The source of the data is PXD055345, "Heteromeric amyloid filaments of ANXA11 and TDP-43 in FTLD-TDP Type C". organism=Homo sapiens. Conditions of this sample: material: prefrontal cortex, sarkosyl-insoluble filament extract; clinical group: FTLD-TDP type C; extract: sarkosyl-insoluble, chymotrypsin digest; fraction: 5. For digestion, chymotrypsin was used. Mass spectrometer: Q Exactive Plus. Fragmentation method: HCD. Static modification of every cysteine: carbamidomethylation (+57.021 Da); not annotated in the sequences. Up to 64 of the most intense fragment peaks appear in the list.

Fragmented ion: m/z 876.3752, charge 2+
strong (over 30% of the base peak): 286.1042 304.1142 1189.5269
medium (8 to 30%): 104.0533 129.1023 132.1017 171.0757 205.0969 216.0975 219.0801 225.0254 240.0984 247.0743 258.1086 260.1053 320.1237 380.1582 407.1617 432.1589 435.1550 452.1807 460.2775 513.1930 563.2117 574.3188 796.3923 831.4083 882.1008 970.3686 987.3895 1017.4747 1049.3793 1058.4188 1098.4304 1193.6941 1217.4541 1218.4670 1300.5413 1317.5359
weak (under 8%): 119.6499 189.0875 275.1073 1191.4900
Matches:
1) TSDMQGDGEEQNKEAL - 99%
Theoretical neutral mass: 1750.7316 Da; Share of listed intensity explained: 62%; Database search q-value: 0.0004; Observed mass: 1750.736 Da; Order not shown by the fragments: T1-S2, G6-D7, G8-E9, E10-Q11, K13-A15
Ions assigned: imm. M = 104.05, y(1) = 132.10, b(2)-H2O = 171.08, b(2) = 189.09, int. DM-CO = 219.08, int. EQ-H2O = 240.10, int. DM = 247.07, int. EQ = 258.11, int. MQ = 260.11, b(3)-H2O = 286.10, b(3) = 304.11, a(4) = 407.16, b(4) = 435.16, y(4) = 460.28, b(5) = 563.21, y(5) = 574.32, y(7) = 831.41, y(9) = 1017.47, y(11) = 1189.53, y(12)-NH3 = 1300.54